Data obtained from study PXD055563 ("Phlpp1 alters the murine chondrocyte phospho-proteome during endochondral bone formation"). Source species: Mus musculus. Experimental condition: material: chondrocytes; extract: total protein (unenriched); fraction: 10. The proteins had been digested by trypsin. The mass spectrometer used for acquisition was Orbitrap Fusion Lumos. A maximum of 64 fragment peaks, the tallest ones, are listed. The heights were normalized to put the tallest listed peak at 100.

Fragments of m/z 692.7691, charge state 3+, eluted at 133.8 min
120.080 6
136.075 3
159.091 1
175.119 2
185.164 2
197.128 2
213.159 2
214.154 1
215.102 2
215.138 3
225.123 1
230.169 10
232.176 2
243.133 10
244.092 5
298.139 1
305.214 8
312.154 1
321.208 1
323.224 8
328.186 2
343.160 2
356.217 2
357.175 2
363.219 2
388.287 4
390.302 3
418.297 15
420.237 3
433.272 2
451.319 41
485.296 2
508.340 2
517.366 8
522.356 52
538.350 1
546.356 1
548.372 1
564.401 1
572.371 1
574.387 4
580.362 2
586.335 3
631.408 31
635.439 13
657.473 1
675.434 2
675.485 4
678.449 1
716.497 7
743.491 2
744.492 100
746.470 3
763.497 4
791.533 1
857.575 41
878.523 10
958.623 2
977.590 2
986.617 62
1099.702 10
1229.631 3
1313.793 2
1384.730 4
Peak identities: int(LV-CO) at 185.164; int(LV) at 213.159; int(VD) at 215.102; int(IE-CO) at 215.138; int(IE-H2O) at 225.123; int(IE) at 243.133; int(DQ) at 244.092; tag ion at 305.214; int(LVD) at 328.186; int(VDQ) at 343.160; int(LIE) at 356.217; int(DQL) at 357.175; a1 at 390.302; b1 at 418.297; y1 at 451.319; b2 at 517.366; y2 at 522.356; b3 at 574.387; b4 at 631.408; y3 at 635.439; a5 at 716.497; b5 at 744.492; y4-NH3 at 746.470; y4 at 763.497; b6 at 857.575; y5 at 878.523; a7 at 958.623; y6 at 977.590; b7 at 986.617; b8 at 1099.702; b10 at 1313.793
Interpretation: [TMTpro]-IVGGLIELVDQLAK[TMTpro] - 99%
Elemental formula: C83[13C]14H168N18[15N]4O26 | Calculated mass: 2075.2851 Da | Backbone bonds with an ion: 13 of 13 | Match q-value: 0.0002 | Observed mass: 2075.285 Da | Order not fixed by the main ion series: none